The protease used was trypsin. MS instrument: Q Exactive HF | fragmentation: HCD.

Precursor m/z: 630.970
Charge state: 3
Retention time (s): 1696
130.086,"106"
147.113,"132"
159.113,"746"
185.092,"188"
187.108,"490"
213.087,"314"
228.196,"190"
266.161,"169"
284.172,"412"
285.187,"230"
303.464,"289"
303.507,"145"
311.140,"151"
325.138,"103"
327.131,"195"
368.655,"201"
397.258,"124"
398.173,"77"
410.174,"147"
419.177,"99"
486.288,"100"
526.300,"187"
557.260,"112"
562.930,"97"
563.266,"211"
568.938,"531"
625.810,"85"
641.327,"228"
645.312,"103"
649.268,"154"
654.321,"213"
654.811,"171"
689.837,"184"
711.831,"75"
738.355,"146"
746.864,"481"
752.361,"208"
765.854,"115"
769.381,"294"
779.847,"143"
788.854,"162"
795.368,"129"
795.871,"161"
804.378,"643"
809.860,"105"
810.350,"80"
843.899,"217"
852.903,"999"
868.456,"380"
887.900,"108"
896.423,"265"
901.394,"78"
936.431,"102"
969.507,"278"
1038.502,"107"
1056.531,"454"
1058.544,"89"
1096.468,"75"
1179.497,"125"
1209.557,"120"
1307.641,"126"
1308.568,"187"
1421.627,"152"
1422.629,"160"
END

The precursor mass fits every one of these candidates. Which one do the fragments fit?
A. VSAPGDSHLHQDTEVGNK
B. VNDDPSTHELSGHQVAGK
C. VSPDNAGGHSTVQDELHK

Chosen: C (VSPDNAGGHSTVQDELHK). The matched b and y ions number 4 for A, 2 for B and 18 for C.

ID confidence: 99%
Identified fragments: {"y16++": 852.90, "a2": 159.11, "b16++": 804.38, "y16+++": 568.94, "b2": 187.11, "y14++": 746.86, "y9": 1056.53, "y2": 284.17, "y7": 868.46, "internal PD": 213.09, "y6": 769.38, "y8": 969.51, "y17++": 896.42, "y5": 641.33, "y16-H2O++": 843.90, "y12++": 654.32, "y6-NH3": 752.36, "internal PDN": 327.13, "internal SP": 185.09, "y4": 526.30, "y13++": 689.84, "y2-H2O": 266.16, "b16-H2O++ iso1": 795.87, "y14-NH3++": 738.36, "y1": 147.11, "b16-H2O++": 795.37, "y12": 1307.64, "y3": 397.26, "y17-NH3++": 887.90, "y1-NH3": 130.09, "y12-H2O++": 645.31, "y11++": 625.81}